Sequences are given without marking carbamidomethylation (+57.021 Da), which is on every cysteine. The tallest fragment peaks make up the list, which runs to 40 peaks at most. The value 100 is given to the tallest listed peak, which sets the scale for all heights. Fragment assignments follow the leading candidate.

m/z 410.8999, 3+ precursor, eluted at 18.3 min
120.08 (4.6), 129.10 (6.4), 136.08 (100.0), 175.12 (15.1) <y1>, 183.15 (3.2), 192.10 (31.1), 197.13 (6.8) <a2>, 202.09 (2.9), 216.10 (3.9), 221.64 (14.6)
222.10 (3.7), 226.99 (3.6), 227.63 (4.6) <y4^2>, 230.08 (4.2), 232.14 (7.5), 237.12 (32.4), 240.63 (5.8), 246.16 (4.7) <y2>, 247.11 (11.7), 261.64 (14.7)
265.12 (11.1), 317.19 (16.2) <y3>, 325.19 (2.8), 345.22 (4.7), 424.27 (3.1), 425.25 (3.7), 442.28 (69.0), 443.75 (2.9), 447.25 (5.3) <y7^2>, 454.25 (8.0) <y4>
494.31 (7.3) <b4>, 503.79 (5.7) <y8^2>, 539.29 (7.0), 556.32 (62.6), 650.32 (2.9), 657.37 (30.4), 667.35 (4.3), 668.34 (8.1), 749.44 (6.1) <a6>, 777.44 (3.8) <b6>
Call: [Glu->pyro-Glu]-EILRPWHAAR, outside chance, 30%; else anything else, favoured, 70%
Precursor neutral mass: 1229.678 Da

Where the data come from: Sample species: Homo sapiens. Proteins were subjected to digestion with trypsin. Tandem mass spectra were obtained on Orbitrap Exploris 480 by means of HCD fragmentation.